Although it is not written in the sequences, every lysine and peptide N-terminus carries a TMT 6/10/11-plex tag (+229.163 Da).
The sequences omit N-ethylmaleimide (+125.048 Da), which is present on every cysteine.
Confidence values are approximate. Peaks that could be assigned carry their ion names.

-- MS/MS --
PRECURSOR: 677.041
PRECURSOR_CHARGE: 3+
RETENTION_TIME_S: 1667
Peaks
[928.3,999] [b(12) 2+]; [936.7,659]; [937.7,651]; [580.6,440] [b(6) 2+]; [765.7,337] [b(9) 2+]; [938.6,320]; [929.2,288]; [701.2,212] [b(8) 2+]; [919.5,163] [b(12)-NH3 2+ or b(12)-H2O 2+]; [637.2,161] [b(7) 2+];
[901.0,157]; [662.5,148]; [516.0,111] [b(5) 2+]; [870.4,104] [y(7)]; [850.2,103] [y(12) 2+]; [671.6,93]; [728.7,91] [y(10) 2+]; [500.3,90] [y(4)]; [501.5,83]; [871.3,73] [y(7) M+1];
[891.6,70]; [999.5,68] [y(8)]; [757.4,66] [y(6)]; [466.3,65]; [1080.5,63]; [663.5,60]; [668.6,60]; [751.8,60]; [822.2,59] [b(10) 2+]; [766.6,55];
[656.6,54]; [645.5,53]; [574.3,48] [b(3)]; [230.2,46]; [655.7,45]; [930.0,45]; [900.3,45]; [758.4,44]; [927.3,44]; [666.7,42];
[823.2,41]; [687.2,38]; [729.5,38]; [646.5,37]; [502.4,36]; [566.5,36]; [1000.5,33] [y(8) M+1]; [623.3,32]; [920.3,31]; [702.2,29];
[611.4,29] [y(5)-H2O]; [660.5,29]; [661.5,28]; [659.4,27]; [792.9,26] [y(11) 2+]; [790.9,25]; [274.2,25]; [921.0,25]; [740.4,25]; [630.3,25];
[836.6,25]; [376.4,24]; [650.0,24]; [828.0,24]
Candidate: TNEKVELQELN(-17.03)DR - moderate, 70%

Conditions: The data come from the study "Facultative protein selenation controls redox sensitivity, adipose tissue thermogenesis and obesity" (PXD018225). The sample material stems from Mus musculus. Protease for the digest: trypsin. Instrument and fragmentation method: LTQ Orbitrap Velos, CID. Fragment m/z values are accurate only to about 0.5.